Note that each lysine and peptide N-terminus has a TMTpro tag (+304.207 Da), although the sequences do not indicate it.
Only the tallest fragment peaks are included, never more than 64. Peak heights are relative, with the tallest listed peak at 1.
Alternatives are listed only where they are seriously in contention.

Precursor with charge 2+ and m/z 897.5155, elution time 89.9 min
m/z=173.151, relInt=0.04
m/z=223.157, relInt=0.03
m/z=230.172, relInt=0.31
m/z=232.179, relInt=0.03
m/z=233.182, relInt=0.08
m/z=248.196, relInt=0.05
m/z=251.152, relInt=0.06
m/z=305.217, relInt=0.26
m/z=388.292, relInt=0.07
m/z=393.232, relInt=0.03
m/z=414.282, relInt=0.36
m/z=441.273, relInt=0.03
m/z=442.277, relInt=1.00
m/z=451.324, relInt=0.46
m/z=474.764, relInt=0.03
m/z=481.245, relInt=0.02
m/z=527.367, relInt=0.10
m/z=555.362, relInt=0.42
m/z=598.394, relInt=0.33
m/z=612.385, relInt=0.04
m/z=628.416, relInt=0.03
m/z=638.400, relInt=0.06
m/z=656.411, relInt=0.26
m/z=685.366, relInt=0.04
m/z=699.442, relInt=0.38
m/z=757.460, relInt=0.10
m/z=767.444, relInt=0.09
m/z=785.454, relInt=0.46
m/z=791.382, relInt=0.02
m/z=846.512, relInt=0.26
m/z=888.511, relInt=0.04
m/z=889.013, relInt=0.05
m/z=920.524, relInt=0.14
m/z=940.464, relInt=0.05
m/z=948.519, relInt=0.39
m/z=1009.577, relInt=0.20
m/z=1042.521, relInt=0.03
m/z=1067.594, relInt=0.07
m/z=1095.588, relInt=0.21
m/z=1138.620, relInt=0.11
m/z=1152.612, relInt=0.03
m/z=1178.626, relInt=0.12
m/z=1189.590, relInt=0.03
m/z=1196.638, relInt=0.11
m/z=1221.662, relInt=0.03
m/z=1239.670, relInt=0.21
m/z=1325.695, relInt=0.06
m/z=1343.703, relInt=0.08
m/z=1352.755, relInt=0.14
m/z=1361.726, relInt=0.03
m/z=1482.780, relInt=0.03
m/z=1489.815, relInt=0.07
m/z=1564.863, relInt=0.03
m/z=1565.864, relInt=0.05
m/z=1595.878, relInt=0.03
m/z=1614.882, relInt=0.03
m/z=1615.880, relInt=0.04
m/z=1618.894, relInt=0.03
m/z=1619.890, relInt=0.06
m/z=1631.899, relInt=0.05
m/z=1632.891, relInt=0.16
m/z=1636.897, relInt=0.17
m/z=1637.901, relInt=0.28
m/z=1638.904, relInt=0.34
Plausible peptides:
- HLTEYFTFK 99%
Molecular formula: C74[13C]14H130N14[15N]4O21
Calculated mass: 1793.0009 Da
Precursor error: +8.7 ppm
Explained intensity: 73%
Bond coverage: 8 of 8
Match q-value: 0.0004
Measured neutral mass: 1793.016 Da
Order not fixed by the main ion series: none
Fragment ions: 305.217 is whole tag; 393.232 is b4++; 414.282 is a1; 442.277 is b1; 451.324 is y1; 474.764 is b5++; 527.367 is a2; 555.362 is b2; 598.394 is y2; 628.416 is a3; 638.400 is b3-H2O; 656.411 is b3; 699.442 is y3; 757.460 is a4; 767.444 is b4-H2O; 785.454 is b4; 846.512 is y4; 888.511 is precursor-H2O++; 889.013 is precursor-H2O++ isotope; 920.524 is a5; 948.519 is b5; 1009.577 is y5; 1067.594 is a6; 1095.588 is b6; 1138.620 is y6; 1178.626 is b7-H2O; 1196.638 is b7; 1221.662 is y7-H2O; 1239.670 is y7; 1325.695 is b8-H2O; 1343.703 is b8; 1352.755 is y8

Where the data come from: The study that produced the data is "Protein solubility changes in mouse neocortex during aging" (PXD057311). The sample analysed here came from Mus musculus. The study examines how protein solubility changes in mouse neocortex during aging, profiling the insoluble proteome (insolubilome) as a readout of proteostasis. Neocortex tissue fractions from mice of different ages were labelled with 18-plex TMT, pooled and fractionated, so every run contains all conditions. The sample: run type: fraction series; material: neocortex; fraction: basic pH fraction 30. Digest: trypsin. Measured on Orbitrap Exploris 480 (HCD).